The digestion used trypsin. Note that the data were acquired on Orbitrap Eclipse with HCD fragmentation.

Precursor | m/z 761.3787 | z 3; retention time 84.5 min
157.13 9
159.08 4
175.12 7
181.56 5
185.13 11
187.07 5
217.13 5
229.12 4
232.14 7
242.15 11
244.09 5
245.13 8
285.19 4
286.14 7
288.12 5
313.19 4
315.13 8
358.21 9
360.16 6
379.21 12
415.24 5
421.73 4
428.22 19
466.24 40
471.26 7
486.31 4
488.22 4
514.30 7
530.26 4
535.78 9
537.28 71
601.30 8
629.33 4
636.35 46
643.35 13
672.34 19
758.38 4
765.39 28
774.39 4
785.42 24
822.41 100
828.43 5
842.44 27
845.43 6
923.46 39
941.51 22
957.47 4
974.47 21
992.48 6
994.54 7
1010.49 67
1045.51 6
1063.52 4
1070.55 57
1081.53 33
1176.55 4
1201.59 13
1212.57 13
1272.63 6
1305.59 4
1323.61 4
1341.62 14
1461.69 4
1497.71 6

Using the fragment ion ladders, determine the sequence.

The precursor ion at m/z 761.3787 carries charge 3+, so its neutral mass is 2281.114 Da.

Beginning at water plus a proton (19.018), read the y ions from the C-terminus:
y1 175.12: +156.10 = R
y2 232.14: +57.02 = G
y3 379.21: +147.07 = F
y4 466.24: +87.03 = S
y5 537.28: +71.04 = A
y6 636.35: +99.07 = V
y7 765.39: +129.04 = E
y8 822.41: +57.02 = G
y9 923.46: +101.05 = T
y10 1010.49: +87.03 = S
y11 1081.53: +71.04 = A
y12 1212.57: +131.04 = M
y13 1341.62: +129.05 = E
y? 1497.71: +156.09 = a mass that would fit R, or G + V
Interval from the last y ion to the full peptide (MH+): 784.41 = an unread stretch

Start at 1.007 (a proton) and follow the b series from the N-terminus:
b2 185.13: +184.12 = a mass that would fit A + L/I
b3 242.15: +57.02 = G
b4 313.19: +71.04 = A
b5 428.22: +115.03 = D
b7 672.34: +244.12 = a mass that would fit F + P, or L/I + M
b8 785.42: +113.08 = L/I
b9 842.44: +57.02 = G
b10 941.51: +99.07 = V
b11 1070.55: +129.04 = E
b12 1201.59: +131.04 = M
b13 1272.63: +71.04 = A

The steps fix [184.12 Da]GAD[244.12 Da]LGVEMASTGEVASFGR, where a mass stands for residues that they leave open. I and L are not distinguished.

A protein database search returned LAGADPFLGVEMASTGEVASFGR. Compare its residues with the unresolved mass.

184.12 Da is LA, whose residues add up to 184.121.
244.12 Da is PF, whose residues add up to 244.121.
The whole peptide comes to 2281.105 Da, against 2281.114 measured.

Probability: 99%
Fragment ions: 175.12 = y1 | 232.14 = y2 | 379.21 = y3 | 466.24 = y4 | 537.28 = y5 | 636.35 = y6 | 765.39 = y7 | 822.41 = y8 | 923.46 = y9 | 1010.49 = y10 | 1081.53 = y11 | 1212.57 = y12 | 1341.62 = y13 | 1497.71 = y15 | 185.13 = b2 | 242.15 = b3 | 313.19 = b4 | 428.22 = b5 | 672.34 = b7 | 785.42 = b8 | 842.44 = b9 | 941.51 = b10 | 1070.55 = b11 | 1201.59 = b12 | 1272.63 = b13 | 992.48 = y10-H2O | 1063.52 = y11-H2O | 1323.61 = y13-H2O | 157.13 = a2 | 285.19 = a4 | 159.08 = internal-AS | 187.07 = internal-AD | 217.13 = internal-PF-CO | 229.12 = internal-VE | 244.09 = internal-GAD | 245.13 = internal-PF | 286.14 = internal-GVE | 288.12 = internal-TGE | 315.13 = internal-AGAD | 358.21 = internal-PFL | 360.16 = internal-DPF | 415.24 = internal-PFLG | 514.30 = internal-PFLGV | 643.35 = internal-PFLGVE